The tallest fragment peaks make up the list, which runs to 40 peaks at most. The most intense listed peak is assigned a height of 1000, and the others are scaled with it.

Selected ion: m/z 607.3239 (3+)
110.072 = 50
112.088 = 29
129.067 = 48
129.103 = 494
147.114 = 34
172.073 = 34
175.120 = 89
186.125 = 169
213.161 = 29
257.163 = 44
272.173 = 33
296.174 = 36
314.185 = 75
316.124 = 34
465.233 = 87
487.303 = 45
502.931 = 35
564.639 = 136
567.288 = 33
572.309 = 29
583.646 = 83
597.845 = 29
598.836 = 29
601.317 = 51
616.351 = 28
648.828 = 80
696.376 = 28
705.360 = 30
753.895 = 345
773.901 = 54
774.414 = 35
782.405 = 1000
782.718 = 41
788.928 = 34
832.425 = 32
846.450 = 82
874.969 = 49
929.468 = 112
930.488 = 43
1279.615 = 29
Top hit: AGKGPIYMRTEEAIQR (secure)
Elemental formula: C78H130N24O24S; Theoretical neutral mass: 1818.9411 Da; Share of listed intensity explained: 68%; Bonds covered: 10 of 15; Protein match: Adenylylsulfate reductase subunit A (SAMN02745219_03058, A0A1M6L506); Observed mass: 1818.950 Da
Fragment annotation: 782.405 = y13(2+); 753.895 = y12(2+); 186.125 = int(GK); 564.639 = y14(3+); 175.120 = y1; 583.646 = y15(3+); 846.450 = y14(2+); 648.828 = y10(2+); 314.185 = b4; 773.901 = y13-NH3(2+); 601.317 = precursor-H2O(3+); 874.969 = y15(2+); 129.067 = b2; 487.303 = y4; 257.163 = b3; 296.174 = b4-H2O; 567.288 = y9(2+); 705.360 = y11(2+); 1279.615 = y10-NH3; 112.088 = immonium R-NH3; 696.376 = y11-H2O(2+); 616.351 = y5

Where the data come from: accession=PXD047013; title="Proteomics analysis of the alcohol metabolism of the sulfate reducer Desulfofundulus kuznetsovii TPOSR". Sample from Desulfofundulus sp. TPOSR. The sample: strain: TPOSR (DSM 110707); genome: GCF_011393055.1; material: cells; treatment: lactate (20 mM) as electron donor; time: mid-exponential phase. Protease: trypsin. MS instrument: Orbitrap Exploris 480 | fragmentation: HCD.